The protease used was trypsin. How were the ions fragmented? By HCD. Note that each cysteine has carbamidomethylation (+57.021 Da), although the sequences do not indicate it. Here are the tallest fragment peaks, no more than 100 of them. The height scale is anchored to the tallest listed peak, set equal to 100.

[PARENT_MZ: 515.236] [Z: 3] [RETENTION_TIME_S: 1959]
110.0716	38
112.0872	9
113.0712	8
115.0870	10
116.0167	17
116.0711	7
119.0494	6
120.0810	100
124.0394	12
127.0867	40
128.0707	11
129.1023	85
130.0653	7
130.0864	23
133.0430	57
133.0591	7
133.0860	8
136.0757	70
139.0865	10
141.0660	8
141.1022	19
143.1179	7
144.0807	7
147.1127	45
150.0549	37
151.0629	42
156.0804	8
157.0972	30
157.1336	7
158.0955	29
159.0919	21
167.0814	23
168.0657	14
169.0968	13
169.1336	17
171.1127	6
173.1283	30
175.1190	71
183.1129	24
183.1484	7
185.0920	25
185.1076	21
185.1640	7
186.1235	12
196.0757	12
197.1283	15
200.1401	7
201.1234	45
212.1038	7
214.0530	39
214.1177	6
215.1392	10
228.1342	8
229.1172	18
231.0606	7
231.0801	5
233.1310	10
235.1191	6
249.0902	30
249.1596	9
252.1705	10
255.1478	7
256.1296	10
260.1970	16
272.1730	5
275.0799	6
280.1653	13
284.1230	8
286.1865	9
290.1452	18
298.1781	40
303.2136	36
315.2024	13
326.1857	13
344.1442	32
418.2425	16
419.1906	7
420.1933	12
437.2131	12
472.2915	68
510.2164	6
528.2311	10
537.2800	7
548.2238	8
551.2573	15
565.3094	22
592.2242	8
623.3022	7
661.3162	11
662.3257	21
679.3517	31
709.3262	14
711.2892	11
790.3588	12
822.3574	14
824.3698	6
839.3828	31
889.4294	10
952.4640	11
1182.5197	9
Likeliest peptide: TM[Oxidation]LDDLCNFDRK (0.99)
Modifications: oxidation on M2 | Formula: C63H102N18O23S2 | Monoisotopic mass: 1542.6807 Da | Intensity explained: 36% | Backbone bonds with an ion: 9 of 11 | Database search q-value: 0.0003 | Neutral mass: 1542.686 Da
Fragment ions: 112.0872 = immonium R-NH3, 120.0810 = immonium F, 129.1023 = y1-H2O, 130.0864 = y1-NH3, 133.0430 = immonium C(cam), 147.1127 = y1, 185.0920 = b2-CH4SO, 231.0801 = b2-H2O, 249.0902 = b2, 286.1865 = y2-NH3, 298.1781 = b3-CH4SO, 303.2136 = y2, 344.1442 = internal-LDD, 418.2425 = y3, 420.1933 = y6(2+), 528.2311 = b5-CH4SO, 565.3094 = y4, 592.2242 = b5, 662.3257 = y5-NH3, 679.3517 = y5, 822.3574 = y6-NH3, 839.3828 = y6, 952.4640 = y7, 1182.5197 = y9